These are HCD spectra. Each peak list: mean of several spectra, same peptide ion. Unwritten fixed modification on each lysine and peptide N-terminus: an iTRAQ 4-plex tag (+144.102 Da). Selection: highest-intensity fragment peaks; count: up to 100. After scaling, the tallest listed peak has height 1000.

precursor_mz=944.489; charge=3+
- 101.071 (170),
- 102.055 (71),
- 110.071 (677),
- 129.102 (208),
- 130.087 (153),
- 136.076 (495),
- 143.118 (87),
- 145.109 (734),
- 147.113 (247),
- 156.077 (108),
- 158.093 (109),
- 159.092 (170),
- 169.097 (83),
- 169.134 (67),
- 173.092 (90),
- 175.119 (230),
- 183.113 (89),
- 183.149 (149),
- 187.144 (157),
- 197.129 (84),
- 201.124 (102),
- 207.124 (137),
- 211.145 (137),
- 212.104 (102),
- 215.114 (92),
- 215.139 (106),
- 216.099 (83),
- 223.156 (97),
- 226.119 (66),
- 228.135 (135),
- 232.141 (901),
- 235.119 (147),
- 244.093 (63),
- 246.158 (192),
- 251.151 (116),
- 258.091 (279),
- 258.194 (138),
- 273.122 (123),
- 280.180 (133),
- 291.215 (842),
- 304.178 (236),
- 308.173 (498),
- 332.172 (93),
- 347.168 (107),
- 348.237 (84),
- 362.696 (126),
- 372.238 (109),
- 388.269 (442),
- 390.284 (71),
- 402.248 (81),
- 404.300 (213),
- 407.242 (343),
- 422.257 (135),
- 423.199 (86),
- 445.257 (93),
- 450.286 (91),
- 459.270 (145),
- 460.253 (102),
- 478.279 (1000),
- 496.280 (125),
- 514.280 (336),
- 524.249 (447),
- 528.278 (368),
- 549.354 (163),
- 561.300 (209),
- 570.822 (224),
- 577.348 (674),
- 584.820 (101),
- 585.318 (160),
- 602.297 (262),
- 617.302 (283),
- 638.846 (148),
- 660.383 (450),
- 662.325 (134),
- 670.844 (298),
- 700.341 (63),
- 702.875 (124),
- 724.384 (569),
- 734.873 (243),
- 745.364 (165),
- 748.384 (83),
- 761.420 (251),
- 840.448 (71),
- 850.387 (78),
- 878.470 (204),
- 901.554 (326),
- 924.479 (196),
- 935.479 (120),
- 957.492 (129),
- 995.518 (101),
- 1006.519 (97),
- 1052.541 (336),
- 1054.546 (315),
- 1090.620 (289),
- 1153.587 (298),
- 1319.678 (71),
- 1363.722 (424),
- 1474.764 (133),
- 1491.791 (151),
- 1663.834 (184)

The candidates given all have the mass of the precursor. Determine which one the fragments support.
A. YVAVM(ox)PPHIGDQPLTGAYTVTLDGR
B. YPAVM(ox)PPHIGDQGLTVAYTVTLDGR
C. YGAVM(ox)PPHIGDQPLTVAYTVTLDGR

A

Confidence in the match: 99%
Annotated peaks: {"y1": 175.119, "y2": 232.141, "y3": 347.168, "y4": 460.253, "y5": 561.300, "y7": 761.420, "y8": 924.479, "y9": 995.518, "y10": 1052.541, "y11": 1153.587, "y13": 1363.722, "y14": 1491.791, "y16": 1663.834, "y18^2": 957.492, "y20^2": 1054.546, "b1": 308.173, "b2": 407.242, "b3": 478.279, "b4": 577.348, "b5": 724.384, "b8^2": 528.278, "b9^2": 584.820, "b11^2": 670.844, "b12^2": 734.873, "y1-NH3": 158.093, "y2-NH3": 215.114, "y14-NH3": 1474.764, "b5-CH4SO": 660.383, "a1": 280.180, "a3": 450.286, "a4": 549.354, "int. TV-H2O": 183.113, "int. PL-CO": 183.149, "int. LT-CO": 187.144, "int. LT-H2O": 197.129, "int. TV": 201.124, "int. PH-CO": 207.124, "int. PL": 211.145, "int. LT": 215.139, "int. DQ-CO": 216.099, "int. HI-CO": 223.156, "int. QP": 226.119, "int. PH": 235.119, "int. DQ": 244.093, "int. HI": 251.151, "int. PPH": 332.172, "int. HIGD": 423.199, "int. PPHI": 445.257, "int. PPHIGD": 617.302, "Imm-Q": 101.071, "Imm-H": 110.071, "Imm-Y": 136.076, "whole tag": 145.109}